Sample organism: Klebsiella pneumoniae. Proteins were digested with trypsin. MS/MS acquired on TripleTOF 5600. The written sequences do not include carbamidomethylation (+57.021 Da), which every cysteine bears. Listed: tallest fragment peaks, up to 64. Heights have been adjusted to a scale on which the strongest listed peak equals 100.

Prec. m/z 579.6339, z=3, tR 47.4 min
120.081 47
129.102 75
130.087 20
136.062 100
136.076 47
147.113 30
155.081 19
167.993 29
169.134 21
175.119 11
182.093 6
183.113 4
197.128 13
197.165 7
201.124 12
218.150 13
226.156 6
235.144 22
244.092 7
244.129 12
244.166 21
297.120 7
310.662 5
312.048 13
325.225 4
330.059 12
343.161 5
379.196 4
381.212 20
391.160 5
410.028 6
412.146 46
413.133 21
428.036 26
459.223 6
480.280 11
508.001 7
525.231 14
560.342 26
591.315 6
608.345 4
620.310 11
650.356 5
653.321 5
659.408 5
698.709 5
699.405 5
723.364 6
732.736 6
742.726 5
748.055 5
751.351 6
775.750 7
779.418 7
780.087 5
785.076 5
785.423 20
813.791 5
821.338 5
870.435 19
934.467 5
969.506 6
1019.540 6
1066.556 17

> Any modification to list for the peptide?
No, none.

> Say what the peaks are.
147.113: y1; 218.150: y2; 381.212: y3; 480.280: y4; 608.345: y5; 723.364: y6; 870.435: y7; 969.506: y8; 1066.556: y9; 129.102: y1-H2O; 130.087: y1-NH3; 201.124: y2-NH3; 591.315: y5-NH3; 182.093: b2-H2O; 297.120: b3-H2O; 412.146: b4-H2O; 413.133: b4-NH3; 525.231: b5-H2O; 653.321: b6-H2O; 325.225: int. KPV; 343.161: int. DQV; 391.160: int. FDQ; 459.223: int. PVFD; 120.081: immonium F; 136.076: immonium Y

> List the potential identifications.
1. QADDLKPVFDQVYAK	99%

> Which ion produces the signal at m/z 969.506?
m/z 969.506 = y8; the last 8 residues (VFDQVYAK), charge 1+.

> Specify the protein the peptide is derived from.
DUF3053 domain-containing protein (B5L96_23225, A0A0V9IK88), residues 141 to 155; it is shared, with other genes numbering 5.

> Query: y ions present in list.
y1, y2, y3, y4, y5, y6, y7, y8 and y9.

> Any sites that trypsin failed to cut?
None present.